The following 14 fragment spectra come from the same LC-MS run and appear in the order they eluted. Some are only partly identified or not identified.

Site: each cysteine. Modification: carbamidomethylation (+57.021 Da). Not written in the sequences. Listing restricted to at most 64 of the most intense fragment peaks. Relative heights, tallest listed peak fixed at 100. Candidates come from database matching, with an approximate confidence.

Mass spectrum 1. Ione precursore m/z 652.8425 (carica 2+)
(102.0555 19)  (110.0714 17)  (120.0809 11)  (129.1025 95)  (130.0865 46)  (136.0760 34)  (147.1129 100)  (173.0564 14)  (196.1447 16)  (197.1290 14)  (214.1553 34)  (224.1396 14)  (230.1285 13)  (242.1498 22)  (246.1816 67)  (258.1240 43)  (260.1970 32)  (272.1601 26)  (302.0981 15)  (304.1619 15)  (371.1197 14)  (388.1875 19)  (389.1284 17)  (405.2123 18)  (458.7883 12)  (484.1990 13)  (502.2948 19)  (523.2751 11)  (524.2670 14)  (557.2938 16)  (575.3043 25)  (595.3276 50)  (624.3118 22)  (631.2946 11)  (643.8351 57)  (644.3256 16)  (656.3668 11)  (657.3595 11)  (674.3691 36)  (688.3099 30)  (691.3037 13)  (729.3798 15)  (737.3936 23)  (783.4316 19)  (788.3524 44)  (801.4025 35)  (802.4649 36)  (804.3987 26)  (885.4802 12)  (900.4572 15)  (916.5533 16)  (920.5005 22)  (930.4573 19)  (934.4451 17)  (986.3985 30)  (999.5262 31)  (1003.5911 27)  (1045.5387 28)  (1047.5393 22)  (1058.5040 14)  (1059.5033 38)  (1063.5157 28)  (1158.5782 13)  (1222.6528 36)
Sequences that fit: {"DGESLKVAEEVK at M+1": "99%"}
Chemical formula: C55H94N14O22
Peak identities: y(1) 147.11, y(2) 246.18, y(5) 575.30, y(6) 674.37, y(7) 802.46, b(2) 173.06, b(3) 302.10, b(4) 389.13, b(7) 729.38, b(10) 1058.50, y(1)-H2O 129.10, y(1)-NH3 130.09, y(5)-H2O 557.29, y(6)-H2O 656.37, b(4)-H2O 371.12, b(5)-H2O 484.20, parent-NH3²⁺ 643.84, immonium E 102.06, b(10) isotope 1059.50

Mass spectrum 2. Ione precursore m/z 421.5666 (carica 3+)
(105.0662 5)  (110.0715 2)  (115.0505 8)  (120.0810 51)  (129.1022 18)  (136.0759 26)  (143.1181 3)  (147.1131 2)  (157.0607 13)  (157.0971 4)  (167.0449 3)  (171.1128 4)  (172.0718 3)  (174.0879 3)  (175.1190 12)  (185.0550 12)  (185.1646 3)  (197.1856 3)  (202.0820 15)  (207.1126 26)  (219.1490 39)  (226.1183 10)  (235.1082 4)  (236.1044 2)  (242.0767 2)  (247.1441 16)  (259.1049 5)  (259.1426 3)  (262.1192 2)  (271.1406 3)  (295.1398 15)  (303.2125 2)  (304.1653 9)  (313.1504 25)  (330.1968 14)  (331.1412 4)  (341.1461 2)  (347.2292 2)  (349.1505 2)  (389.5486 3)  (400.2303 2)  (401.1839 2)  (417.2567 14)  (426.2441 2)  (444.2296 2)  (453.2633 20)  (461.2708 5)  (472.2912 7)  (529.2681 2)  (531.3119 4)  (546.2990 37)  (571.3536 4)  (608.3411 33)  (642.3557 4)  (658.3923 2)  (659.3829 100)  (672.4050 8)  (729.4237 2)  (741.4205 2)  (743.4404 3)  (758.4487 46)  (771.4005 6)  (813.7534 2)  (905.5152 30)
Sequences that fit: {"SNGVFVLENKR": "99%"}
Chemical formula: C55H91N17O17; Mass error: +0.1 ppm
Peak identities: y(1) 175.12, y(2) 303.21, y(3) 417.26, y(4) 546.30, y(5) 659.38, y(5)²⁺ 330.20, y(6) 758.45, y(7) 905.52, y(7)²⁺ 453.26, y(9)²⁺ 531.31, b(2) 202.08, b(3) 259.10, y(3)-NH3 400.23, y(4)-NH3 529.27, y(5)-NH3 642.36, y(6)-NH3 741.42, b(2)-NH3 185.06, b(3)-NH3 242.08, b(4)-NH3 341.15, a(2) 174.09, internal GV-CO 129.10, internal GV 157.10, internal NG 172.07, internal VF-CO 219.15, internal VF 247.14, internal NGV 271.14, internal GVF 304.17, immonium F 120.08

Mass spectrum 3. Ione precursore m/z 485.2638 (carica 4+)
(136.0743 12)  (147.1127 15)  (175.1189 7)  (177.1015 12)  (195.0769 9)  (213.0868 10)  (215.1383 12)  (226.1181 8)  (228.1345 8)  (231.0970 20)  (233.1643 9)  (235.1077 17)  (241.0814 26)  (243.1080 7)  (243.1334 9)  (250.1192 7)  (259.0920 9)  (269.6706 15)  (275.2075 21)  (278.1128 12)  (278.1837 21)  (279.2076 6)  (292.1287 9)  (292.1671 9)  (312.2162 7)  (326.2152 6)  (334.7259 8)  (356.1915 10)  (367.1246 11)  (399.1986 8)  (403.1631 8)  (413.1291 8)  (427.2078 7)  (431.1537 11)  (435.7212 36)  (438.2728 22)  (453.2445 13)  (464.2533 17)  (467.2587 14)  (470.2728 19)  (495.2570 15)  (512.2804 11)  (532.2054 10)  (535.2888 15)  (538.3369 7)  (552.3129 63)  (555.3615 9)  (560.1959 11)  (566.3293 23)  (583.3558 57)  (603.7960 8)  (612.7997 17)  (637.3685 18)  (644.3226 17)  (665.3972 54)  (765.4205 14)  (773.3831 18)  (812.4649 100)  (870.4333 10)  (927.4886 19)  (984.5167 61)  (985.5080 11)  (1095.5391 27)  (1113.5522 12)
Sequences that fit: {"VKQNLLEEGN[Deamidated]FINYKK": "99%"}
Chemical formula: C88H140N22O27; Mass error: +0.1 ppm
Peak identities: y(1) 147.11, y(2) 275.21, y(3) 438.27, y(4) 552.31, y(5) 665.40, y(6) 812.46, y(7) 927.49, y(7)²⁺ 464.25, y(8) 984.52, y(9) 1113.55, b(4) 470.27, b(5) 583.36, y(4)-NH3 535.29, y(9)-H2O 1095.54, y(10)-H2O²⁺ 612.80, b(4)-NH3 453.24, b(5)-NH3 566.33, a(5) 555.36, internal LE-CO 215.14, internal NL 228.13, internal EE-CO 231.10, internal EE-H2O 241.08, internal QN 243.11, internal LE 243.13, internal NY-CO 250.12, internal EE 259.09, internal NY 278.11, internal YK 292.17, internal QNL 356.19, immonium Y 136.07

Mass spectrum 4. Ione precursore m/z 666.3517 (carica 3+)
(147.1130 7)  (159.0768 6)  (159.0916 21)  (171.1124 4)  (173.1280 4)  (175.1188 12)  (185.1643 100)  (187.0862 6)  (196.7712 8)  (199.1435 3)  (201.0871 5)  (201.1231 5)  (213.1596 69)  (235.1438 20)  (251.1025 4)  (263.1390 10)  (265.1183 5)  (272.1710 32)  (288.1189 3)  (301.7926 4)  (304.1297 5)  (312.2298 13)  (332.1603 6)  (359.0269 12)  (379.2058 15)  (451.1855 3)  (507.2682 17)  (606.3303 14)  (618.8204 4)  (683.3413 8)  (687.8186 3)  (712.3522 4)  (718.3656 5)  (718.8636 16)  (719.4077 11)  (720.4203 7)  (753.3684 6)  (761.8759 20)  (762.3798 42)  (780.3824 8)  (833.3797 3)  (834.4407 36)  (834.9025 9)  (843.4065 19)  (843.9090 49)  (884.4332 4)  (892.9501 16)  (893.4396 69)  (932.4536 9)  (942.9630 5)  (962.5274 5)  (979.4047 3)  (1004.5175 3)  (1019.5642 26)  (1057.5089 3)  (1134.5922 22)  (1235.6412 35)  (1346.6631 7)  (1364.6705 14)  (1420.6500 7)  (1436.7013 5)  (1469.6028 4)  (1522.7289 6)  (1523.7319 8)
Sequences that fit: {"LVVYSAETDGKDLVQGFR": "99%"}
Chemical formula: C89H141N23O29; Mass error: +3.4 ppm
Peak identities: y(1) 175.12, y(3) 379.21, y(4) 507.27, y(5) 606.33, y(6) 719.41, y(7) 834.44, y(8) 962.53, y(9) 1019.56, y(10) 1134.59, y(11) 1235.64, y(12) 1364.67, y(13)²⁺ 718.37, y(14) 1522.73, y(14)²⁺ 761.88, y(15)²⁺ 843.41, y(16)²⁺ 892.95, b(2) 213.16, b(3) 312.23, y(12)-H2O 1346.66, y(14)-NH3²⁺ 753.37, y(15)-NH3²⁺ 834.90, y(16)-NH3²⁺ 884.43, a(2) 185.16, internal SA 159.08, internal VV 199.14, internal AE 201.09, internal VY-CO 235.14, internal YS 251.10, internal VY 263.14, internal SAE 288.12, y(14) isotope 1523.73

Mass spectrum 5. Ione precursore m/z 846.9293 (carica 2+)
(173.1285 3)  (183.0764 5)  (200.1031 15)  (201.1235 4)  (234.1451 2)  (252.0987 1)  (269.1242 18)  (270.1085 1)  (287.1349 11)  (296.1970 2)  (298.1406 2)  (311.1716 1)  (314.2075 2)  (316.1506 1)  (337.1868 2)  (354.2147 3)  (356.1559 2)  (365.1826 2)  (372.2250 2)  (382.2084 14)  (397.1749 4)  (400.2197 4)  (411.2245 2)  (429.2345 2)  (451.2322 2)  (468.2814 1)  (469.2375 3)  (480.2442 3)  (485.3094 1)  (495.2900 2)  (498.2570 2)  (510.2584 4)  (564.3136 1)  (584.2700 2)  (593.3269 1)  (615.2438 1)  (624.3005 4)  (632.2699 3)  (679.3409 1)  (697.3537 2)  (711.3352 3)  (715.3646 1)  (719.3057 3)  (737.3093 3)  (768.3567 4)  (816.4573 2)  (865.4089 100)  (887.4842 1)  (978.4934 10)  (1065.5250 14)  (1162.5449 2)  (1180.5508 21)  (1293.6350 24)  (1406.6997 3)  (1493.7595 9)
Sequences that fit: {"AQSIIDSLPGSNLM[Dioxidation]SK": "90%"}
Chemical formula: C70H121N19O27S; Mass error: +2.4 ppm
Peak identities: y(2) 234.15, y(3) 397.17, y(4) 510.26, y(5) 624.30, y(6) 711.34, y(7) 768.36, y(8) 865.41, y(9) 978.49, y(10) 1065.53, y(11) 1180.55, y(12) 1293.64, y(14) 1493.76, b(2) 200.10, b(3) 287.13, b(4) 400.22, b(7) 715.36, y(11)-H2O 1162.54, b(2)-NH3 183.08, b(3)-H2O 269.12, b(3)-NH3 270.11, b(4)-H2O 382.21, b(5)-H2O 495.29, b(7)-H2O 697.35, a(4) 372.23, internal SI-CO 173.13, internal SI 201.12, internal SII-H2O 296.20, internal IDS-H2O 298.14, internal SII 314.21, internal IDS 316.15, internal PGSN 356.16, internal SIID 429.23, internal PGSNL 469.24, internal PGSNLM[Dioxidation] 632.27

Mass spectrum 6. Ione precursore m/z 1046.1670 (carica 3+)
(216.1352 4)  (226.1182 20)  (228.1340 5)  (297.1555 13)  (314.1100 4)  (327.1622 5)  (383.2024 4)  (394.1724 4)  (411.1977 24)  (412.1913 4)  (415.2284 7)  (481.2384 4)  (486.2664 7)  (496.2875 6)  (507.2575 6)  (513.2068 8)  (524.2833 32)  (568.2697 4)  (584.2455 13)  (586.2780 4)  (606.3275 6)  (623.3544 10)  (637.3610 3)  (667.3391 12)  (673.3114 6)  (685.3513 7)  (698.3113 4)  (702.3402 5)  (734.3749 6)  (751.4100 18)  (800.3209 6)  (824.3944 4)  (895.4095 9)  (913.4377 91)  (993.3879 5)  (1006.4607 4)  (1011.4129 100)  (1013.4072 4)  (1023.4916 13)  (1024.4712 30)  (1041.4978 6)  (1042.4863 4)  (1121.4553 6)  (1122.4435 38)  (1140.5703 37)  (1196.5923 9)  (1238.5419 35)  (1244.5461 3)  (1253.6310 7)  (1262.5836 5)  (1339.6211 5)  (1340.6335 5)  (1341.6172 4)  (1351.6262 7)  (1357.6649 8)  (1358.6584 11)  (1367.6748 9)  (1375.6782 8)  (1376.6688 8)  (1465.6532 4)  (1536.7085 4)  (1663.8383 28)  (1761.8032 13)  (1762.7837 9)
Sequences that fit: {"GLSTSASVSNTEQLPQANIVQPNSEAAQS[Phospho]K": "90%"}
Chemical formula: C126H211N38O53P; Mass error: +2.2 ppm
Peak identities: y(2) 314.11, y(4) 513.21, y(5) 584.25, y(7) 800.32, y(9) 1011.41, y(11) 1238.54, y(12) 1351.63, y(13) 1465.65, y(14) 1536.71, y(16) 1761.80, b(13) 1262.58, b(14) 1375.68, y(2)-H3PO4 216.14, y(4)-H3PO4 415.23, y(5)-H3PO4 486.27, y(7)-H3PO4 702.34, y(9)-H3PO4 913.44, y(10)-H3PO4 1041.50, y(10)-H2O 1121.46, y(10)-NH3 1122.44, y(11)-H3PO4 1140.57, y(12)-H3PO4 1253.63, y(13)-H3PO4 1367.67, y(16)-H3PO4 1663.84, b(7)-H2O 586.28, b(8)-H2O 685.35, b(14)-H2O 1357.66, b(14)-NH3 1358.66, internal PQ 226.12, internal NI 228.13, internal PQA 297.16, internal PQAN 411.20, internal PQANI 524.28, internal PQANIV 623.35

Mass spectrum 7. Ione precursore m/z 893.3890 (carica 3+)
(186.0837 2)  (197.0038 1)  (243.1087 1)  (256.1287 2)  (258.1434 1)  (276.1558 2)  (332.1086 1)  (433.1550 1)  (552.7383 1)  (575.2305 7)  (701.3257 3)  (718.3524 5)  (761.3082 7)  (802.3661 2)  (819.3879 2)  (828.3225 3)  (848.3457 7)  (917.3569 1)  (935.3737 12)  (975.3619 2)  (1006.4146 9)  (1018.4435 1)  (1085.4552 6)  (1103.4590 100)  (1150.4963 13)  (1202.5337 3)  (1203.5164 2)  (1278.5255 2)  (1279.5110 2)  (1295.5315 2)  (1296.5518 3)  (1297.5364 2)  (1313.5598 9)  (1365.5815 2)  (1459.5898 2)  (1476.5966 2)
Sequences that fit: {"NAGFTNITSEDYYVPASSWSD[Dehydrated]DEK": "40%", "NAGFTNITSEDYYVPASSWSDD[Dehydrated]EK": "40%", "NAGFTNITSEDYYVPASSWS[Dehydrated]DDEK": "10%"}
Positional isomers that this scan does not fully resolve.
Peak identities, taking the likeliest candidate: y(2) 276.16, y(5) 575.23, y(6) 761.31, y(7) 848.35, y(8) 935.37, y(9) 1006.41, y(10) 1103.46, y(11) 1202.53, y(12) 1365.58, b(2) 186.08, b(3) 243.11, b(7) 718.35, b(8) 819.39, b(11) 1150.50, b(12) 1313.56, y(2)-H2O 258.14, y(8)-H2O 917.36, y(10)-H2O 1085.46, b(7)-NH3 701.33, b(8)-NH3 802.37, b(10)-NH3 1018.44, b(12)-H2O 1295.53, b(12)-NH3 1296.55, b(13)-NH3 1459.59, internal PAS 256.13, internal SED 332.11, internal TSED 433.16

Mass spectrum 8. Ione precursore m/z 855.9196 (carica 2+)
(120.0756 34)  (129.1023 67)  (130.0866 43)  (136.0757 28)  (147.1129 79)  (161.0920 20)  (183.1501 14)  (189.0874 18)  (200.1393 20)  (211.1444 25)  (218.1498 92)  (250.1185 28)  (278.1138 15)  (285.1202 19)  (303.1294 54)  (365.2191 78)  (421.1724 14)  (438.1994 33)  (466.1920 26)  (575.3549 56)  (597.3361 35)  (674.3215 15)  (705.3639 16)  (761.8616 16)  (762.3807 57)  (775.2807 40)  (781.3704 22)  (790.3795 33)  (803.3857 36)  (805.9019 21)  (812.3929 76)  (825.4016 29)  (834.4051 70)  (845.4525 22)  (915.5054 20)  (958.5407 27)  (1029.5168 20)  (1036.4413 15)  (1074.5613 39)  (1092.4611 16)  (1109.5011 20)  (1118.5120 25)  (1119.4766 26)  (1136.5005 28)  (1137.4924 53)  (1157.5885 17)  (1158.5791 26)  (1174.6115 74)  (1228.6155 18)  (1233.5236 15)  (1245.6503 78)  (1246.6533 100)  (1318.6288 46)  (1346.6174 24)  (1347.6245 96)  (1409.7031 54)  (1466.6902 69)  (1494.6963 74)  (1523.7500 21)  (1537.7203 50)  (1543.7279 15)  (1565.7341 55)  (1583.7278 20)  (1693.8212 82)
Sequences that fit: {"TSNYATDIFTPLFAK + a sodium ion in place of a proton (+21.982 Da) (site open)": "90%"}
Peak identities: y(1) 147.11, y(2) 218.15, y(3) 365.22, y(5) 575.35, y(10) 1174.61, y(11) 1245.65, b(2) 189.09, b(3) 303.13, b(4) 466.19, b(7) 775.28, b(10) 1136.50, b(11) 1233.52, b(12) 1346.62, y(1)-H2O 129.10, y(1)-NH3 130.09, y(2)-H2O 200.14, y(10)-NH3 1157.59, y(11)-NH3 1228.62, b(3)-H2O 285.12, b(10)-NH3 1119.48, a(2) 161.09, a(4) 438.20, a(12) 1318.63, immonium Y 136.08, y(11) isotope 1246.65

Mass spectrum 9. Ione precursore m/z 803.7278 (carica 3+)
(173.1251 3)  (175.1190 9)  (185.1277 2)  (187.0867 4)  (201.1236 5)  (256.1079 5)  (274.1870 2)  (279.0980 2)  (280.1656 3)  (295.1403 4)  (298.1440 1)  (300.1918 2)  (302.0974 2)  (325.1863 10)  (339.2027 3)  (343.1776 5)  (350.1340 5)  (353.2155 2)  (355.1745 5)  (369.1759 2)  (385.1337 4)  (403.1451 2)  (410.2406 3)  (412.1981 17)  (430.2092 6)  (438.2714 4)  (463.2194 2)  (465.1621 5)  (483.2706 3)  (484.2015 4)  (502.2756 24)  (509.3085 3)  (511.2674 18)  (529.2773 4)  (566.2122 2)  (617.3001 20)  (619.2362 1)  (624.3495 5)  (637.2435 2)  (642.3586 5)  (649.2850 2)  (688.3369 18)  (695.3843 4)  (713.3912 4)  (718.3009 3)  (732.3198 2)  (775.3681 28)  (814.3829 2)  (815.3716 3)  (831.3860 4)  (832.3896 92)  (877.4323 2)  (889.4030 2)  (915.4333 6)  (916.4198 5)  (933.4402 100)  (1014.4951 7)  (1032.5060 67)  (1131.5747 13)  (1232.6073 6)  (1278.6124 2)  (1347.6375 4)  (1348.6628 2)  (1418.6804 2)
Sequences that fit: {"GVWSVLAYDADTVVTGSADNNVR": "75%"}
Peak identities: y(1) 175.12, y(2) 274.19, y(4) 502.28, y(5) 617.30, y(6) 688.34, y(7) 775.37, y(8) 832.39, y(9) 933.44, y(10) 1032.51, y(11) 1131.57, y(12) 1232.61, y(13) 1347.64, y(14) 1418.68, b(3) 343.18, b(4) 430.21, b(5) 529.28, b(6) 642.36, b(7) 713.39, b(12) 1278.61, y(8)-H2O 814.38, y(8)-NH3 815.37, y(9)-H2O 915.43, y(9)-NH3 916.42, y(10)-H2O 1014.50, b(4)-H2O 412.20, b(5)-H2O 511.27, b(6)-H2O 624.35, b(7)-H2O 695.38, internal LA 185.13, internal TV 201.12, internal YD 279.10, internal SVL 300.19, internal DAD 302.10, internal AYD 350.13, internal DADT 403.15, internal LAYD 463.22, internal YDAD 465.16

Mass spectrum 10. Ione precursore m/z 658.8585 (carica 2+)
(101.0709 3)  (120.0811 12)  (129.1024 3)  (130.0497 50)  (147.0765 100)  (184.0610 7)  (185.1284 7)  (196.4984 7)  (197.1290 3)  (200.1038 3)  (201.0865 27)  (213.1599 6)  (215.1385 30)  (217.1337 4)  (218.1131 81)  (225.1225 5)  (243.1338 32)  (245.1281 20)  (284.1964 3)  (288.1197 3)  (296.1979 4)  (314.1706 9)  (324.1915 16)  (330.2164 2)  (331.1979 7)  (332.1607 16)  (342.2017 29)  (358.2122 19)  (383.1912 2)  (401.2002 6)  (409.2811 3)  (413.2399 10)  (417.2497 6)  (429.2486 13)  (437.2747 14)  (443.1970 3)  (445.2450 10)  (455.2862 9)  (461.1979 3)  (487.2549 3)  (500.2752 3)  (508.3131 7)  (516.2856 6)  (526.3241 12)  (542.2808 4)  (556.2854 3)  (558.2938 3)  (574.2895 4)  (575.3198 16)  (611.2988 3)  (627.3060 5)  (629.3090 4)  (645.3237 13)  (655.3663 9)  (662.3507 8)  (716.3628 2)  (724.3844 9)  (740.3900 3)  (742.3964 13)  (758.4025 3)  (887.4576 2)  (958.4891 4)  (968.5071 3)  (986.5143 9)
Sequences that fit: {"EIVLAESPFIAQ": "99%"}
Chemical formula: C61H97N13O19; Mass error: +0.1 ppm
Peak identities: y(1) 147.08, y(2) 218.11, y(3) 331.20, y(5) 575.32, y(6) 662.35, b(2) 243.13, b(3) 342.20, b(4) 455.29, b(5) 526.32, b(6) 655.37, b(7) 742.40, b(9) 986.51, y(1)-NH3 130.05, y(2)-H2O 200.10, y(2)-NH3 201.09, y(3)-NH3 314.17, y(5)-NH3 558.29, y(6)-NH3 645.32, y(9)-NH3 958.49, b(2)-H2O 225.12, b(3)-H2O 324.19, b(4)-H2O 437.27, b(5)-H2O 508.31, b(7)-H2O 724.38, b(9)-H2O 968.51, a(2) 215.14, internal LA 185.13, internal IV 213.16, internal PF-CO 217.13, internal PF 245.13, internal VLA 284.20, internal AES 288.12, internal SPF 332.16, internal PFI 358.21, internal LAES 401.20, internal VLAE 413.24, internal PFIA 429.25, internal SPFI 445.25, immonium Q 101.07, immonium F 120.08

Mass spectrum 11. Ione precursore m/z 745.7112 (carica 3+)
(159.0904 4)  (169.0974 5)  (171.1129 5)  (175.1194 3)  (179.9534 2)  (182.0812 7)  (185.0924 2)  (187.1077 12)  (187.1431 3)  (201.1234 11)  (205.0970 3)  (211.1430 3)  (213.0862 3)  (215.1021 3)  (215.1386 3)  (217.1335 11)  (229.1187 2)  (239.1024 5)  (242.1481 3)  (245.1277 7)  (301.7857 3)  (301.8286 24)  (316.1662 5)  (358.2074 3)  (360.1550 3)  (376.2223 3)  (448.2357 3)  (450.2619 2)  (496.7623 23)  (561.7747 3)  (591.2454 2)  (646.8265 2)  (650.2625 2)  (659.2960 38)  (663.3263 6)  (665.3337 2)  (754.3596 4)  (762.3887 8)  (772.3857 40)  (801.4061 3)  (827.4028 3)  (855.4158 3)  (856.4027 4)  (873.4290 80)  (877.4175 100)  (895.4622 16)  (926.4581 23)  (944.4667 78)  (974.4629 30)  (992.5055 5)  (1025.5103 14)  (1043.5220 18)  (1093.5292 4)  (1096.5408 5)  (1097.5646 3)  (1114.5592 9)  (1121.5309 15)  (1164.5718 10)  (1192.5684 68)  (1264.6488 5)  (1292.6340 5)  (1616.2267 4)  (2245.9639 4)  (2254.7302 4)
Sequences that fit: {"DVFRFPDPFAVATIN[Ammonia-loss]GEQTK": "70%"}
Peak identities: y(3) 376.22, y(6) 659.30, y(7) 772.39, y(8) 873.43, y(9) 944.47, y(10) 1043.52, y(11) 1114.56, b(2) 215.10, b(5) 665.33, b(6) 762.39, b(7) 877.42, b(8) 974.46, b(9) 1121.53, b(10) 1192.57, y(3)-H2O 358.21, y(7)-H2O 754.36, y(8)-H2O 855.42, y(8)-NH3 856.40, y(9)-H2O 926.46, y(10)-H2O 1025.51, y(11)-H2O 1096.54, y(11)-NH3 1097.56, a(2) 187.11, a(10) 1164.57, internal AV 171.11, internal PD-CO 185.09, internal TI-CO 187.14, internal PD 213.09, internal TI 215.14, internal FP-CO 217.13, internal AVA 242.15, internal FP 245.13, internal PFA 316.17, internal FPD 360.16

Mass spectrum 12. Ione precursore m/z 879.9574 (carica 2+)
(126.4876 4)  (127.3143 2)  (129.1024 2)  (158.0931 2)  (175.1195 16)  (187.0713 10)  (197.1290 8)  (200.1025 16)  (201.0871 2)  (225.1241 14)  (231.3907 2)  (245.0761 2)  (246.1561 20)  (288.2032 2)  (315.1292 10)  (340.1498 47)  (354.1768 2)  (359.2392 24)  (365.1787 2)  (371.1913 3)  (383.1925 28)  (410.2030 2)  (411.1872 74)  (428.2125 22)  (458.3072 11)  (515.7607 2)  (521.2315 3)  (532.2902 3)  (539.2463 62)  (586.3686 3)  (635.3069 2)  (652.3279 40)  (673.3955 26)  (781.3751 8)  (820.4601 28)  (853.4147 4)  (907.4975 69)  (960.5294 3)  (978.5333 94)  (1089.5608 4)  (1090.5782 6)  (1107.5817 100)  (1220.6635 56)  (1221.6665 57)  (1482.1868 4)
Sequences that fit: {"[Glu->pyro-Glu]-ELDAQLEASFSQVLAR": "75%"}
Peak identities: y(1) 175.12, y(2) 246.16, y(3) 359.24, y(4) 458.31, y(5) 586.37, y(6) 673.40, y(7) 820.46, y(8) 907.50, y(9) 978.53, y(10) 1107.58, y(11) 1220.66, b(2) 225.12, b(3) 340.15, b(4) 411.19, b(5) 539.25, b(6) 652.33, b(7) 781.38, y(1)-NH3 158.09, y(9)-H2O 960.53, y(10)-H2O 1089.56, b(5)-H2O 521.23, b(6)-NH3 635.31, a(2) 197.13, a(4) 383.19, internal DA 187.07, internal AQ 200.10, internal EA 201.09, internal DAQ 315.13, internal QLE 371.19, internal LDAQ 428.21, y(11) isotope 1221.67

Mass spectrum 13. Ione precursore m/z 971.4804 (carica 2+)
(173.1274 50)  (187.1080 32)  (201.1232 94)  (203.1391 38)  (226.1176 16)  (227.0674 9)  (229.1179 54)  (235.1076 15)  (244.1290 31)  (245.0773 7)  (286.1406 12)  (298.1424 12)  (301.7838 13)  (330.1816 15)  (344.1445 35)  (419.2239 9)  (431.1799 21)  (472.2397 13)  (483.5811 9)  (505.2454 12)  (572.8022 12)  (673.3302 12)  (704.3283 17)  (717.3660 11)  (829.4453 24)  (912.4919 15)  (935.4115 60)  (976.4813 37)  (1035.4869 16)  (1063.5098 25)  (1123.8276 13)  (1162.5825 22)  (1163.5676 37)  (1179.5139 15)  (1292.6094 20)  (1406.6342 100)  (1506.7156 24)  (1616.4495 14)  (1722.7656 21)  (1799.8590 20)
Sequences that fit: {"DLDKPFLM[Oxidation]SVEDVFSIA": "99%"}
Chemical formula: C88H136N18O29S; Mass error: +1.1 ppm
Peak identities: y(2) 203.14, b(2) 229.12, b(3) 344.14, b(4) 472.24, b(7) 829.45, b(8) 976.48, b(9) 1063.51, b(10) 1162.58, y(4)-H2O 419.22, a(2) 201.12, internal SV 187.11, internal ED-H2O 227.07, internal FS 235.11, internal DK 244.13, internal ED 245.08, internal SVED 431.18, internal PFLM[Oxidation] 505.25

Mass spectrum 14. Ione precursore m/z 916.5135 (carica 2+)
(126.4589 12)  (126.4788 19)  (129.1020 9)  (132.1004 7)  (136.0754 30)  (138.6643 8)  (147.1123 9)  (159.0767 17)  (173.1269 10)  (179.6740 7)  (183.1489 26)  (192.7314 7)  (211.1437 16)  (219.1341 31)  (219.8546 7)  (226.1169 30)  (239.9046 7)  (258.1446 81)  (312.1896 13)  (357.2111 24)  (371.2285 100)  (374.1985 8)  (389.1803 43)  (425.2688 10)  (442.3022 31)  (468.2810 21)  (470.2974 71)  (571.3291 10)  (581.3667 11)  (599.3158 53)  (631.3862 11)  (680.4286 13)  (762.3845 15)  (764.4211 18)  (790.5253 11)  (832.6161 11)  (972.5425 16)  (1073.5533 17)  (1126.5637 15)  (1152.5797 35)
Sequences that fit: {"SGILVPIPQYPLYTASL": "90%"}
Chemical formula: C88H138N18O24; Mass error: -0.4 ppm
Peak identities: y(1) 132.10, y(2) 219.13, y(7) 764.42, y(10) 1152.58, b(3) 258.14, b(4) 371.23, b(5) 470.30, b(7) 680.43, a(5) 442.30, internal AS 159.08, internal PI-CO 183.15, internal PI 211.14, internal PQ 226.12, internal PQY 389.18, internal PIPQY 599.32, internal PQYPLY 762.38, immonium Y 136.08

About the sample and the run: Sample source (organism): Sordaria macrospora. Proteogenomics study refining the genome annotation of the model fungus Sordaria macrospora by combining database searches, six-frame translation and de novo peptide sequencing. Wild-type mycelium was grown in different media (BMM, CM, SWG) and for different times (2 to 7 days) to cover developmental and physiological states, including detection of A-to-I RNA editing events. Recorded for this sample: strain: R19027 (wild type); genotype: wild type; genome: PRJNA391581; material: mycelium; time: 7 days; medium: BMM liquid medium; method: trypsin digestion, pH 8. Digestion enzyme: trypsin.